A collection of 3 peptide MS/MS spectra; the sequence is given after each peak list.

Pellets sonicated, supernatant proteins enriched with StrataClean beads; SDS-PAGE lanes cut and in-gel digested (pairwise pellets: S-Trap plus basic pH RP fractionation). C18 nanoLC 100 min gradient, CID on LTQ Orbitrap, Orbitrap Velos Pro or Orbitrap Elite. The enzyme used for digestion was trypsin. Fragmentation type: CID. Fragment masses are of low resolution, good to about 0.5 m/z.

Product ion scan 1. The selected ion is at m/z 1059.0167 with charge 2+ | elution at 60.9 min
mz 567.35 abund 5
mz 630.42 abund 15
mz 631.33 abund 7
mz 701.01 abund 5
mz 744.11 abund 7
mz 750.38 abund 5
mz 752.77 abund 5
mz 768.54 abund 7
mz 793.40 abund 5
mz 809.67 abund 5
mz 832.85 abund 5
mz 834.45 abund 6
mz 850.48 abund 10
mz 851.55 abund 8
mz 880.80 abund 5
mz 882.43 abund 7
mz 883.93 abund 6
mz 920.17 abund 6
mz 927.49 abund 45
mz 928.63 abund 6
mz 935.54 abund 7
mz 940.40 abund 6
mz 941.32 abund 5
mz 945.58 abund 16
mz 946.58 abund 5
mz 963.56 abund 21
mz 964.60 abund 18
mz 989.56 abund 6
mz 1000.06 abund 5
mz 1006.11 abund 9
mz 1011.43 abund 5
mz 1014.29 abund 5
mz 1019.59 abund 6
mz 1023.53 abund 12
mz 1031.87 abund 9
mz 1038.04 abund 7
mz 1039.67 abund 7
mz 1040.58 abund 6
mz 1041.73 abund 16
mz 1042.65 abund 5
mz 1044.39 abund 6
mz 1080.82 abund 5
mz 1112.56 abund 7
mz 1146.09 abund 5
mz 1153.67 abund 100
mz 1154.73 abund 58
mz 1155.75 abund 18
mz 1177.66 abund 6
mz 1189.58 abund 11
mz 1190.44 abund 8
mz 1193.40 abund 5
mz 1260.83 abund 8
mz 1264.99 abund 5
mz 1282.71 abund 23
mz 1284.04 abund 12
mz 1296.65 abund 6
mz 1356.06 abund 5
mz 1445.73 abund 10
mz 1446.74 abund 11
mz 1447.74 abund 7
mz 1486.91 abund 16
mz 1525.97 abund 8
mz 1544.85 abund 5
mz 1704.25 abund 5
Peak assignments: y(7) 630.42 | y(7)+i 631.33 | b(7) 834.45 | y(10) 927.49 | y(10)+i 928.63 | a(8) 935.54 | b(8)-H2O 945.58 | b(8)-H2O+i 946.58 | b(8) 963.56 | y(11)-NH3 1039.67 | y(12) 1153.67 | y(12)+i 1154.73 | b(10) 1189.58 | b(10)+i 1190.44 | y(13) 1282.71 | y(14) 1445.73 | y(14)+i 1446.74 | b(13) 1486.91
Leading candidate: LADIEEYEPEPSLGNGGLGR isolated at M+1, probability 0.90
Mods: none | Matched intensity: 53% | Bond coverage: 5 of 19 | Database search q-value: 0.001

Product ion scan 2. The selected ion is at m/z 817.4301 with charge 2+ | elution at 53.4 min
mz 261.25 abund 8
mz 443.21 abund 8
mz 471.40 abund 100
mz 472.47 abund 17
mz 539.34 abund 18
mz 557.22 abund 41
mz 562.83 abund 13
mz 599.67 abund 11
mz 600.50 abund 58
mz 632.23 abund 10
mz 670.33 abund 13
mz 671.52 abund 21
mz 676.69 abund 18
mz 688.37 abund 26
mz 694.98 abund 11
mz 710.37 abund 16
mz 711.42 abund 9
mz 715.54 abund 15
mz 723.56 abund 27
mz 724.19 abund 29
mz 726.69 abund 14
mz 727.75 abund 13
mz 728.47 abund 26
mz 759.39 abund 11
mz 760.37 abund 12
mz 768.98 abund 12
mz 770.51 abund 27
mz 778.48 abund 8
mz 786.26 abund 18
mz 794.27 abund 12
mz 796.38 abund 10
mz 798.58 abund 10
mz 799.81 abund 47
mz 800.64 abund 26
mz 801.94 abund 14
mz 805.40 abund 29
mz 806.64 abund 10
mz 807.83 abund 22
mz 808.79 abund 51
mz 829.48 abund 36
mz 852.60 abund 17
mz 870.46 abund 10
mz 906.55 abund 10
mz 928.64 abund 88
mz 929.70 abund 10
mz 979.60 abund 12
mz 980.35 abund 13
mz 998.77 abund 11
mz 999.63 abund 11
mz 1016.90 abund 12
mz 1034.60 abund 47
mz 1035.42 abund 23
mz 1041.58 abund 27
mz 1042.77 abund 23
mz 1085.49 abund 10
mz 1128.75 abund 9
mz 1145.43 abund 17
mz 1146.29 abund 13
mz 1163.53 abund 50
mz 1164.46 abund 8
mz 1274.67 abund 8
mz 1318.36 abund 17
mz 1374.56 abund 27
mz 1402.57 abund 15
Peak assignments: y(3) 261.25 | y(5) 471.40 | y(5)+i 472.47 | y(6) 600.50 | b(7)-H2O 688.37 | y(13)^2 694.98 | y(7)-H2O 710.37 | y(7)-H2O+i 711.42 | y(14)^2 723.56 | y(7) 728.47 | b(8) 805.40 | precursor-H2O^2 808.79 | y(8) 829.48 | b(9) 906.55 | y(9) 928.64 | y(9)+i 929.70 | b(10) 1034.60 | b(10)+i 1035.42 | y(10) 1041.58 | y(10)+i 1042.77 | y(11) 1128.75 | b(11) 1163.53 | b(11)+i 1164.46 | y(12)-NH3 1274.67
Leading candidate: STGPYSLVTQQ[Deamidated]PLGGK, probability 0.85 / STGPYSLVTQ[Deamidated]QPLGGK, probability 0.10
Mods: deamidation on Q11 | Matched intensity: 52% | Bond coverage: 10 of 15 | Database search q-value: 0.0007

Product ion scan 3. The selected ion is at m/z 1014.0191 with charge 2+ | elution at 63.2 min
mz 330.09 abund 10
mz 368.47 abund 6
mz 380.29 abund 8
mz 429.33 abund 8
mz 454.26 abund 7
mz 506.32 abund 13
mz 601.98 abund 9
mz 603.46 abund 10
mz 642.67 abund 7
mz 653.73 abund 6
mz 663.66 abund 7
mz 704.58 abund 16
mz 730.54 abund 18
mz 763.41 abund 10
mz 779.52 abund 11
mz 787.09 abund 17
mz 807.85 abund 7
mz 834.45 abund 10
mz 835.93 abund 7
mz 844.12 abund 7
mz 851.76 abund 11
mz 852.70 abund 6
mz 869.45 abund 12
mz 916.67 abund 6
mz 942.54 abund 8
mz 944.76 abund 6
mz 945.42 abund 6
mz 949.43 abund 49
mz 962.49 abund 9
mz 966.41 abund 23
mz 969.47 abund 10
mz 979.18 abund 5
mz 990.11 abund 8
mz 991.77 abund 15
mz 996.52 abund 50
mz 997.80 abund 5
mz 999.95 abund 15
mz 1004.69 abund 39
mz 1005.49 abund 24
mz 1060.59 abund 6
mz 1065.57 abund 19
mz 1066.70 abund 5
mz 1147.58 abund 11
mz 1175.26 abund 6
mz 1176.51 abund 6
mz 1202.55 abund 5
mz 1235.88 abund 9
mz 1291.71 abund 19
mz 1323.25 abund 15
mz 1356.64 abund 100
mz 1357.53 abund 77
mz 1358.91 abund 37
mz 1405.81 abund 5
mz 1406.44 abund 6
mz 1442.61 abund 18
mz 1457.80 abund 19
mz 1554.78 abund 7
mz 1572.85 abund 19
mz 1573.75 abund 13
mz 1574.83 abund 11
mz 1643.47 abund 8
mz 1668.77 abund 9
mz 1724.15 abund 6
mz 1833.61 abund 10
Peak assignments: b(4) 454.26 | y(10)^2 601.98 | y(5) 603.46 | y(6) 704.58 | y(14)^2 787.09 | y(7)-NH3 or y(15)-H2O^2 834.45 | y(7) 851.76 | y(7)+i 852.70 | b(9)-NH3 944.76 | y(8)-NH3 949.43 | y(8) 966.41 | precursor-H2O^2 1004.69 | b(10) 1060.59 | y(9) 1065.57 | y(9)+i 1066.70 | y(10) 1202.55 | y(12) 1356.64 | y(12)+i 1357.53 | b(13)-H2O 1405.81 | y(13) 1457.80 | y(14)-H2O 1554.78 | y(14) 1572.85 | y(14)+i 1573.75 | y(15)-NH3 1668.77
Leading candidate: LNIIDTPGHVDFTAEVER isolated at M+1, probability 0.98
Mods: none | Matched intensity: 51% | Bond coverage: 9 of 17 | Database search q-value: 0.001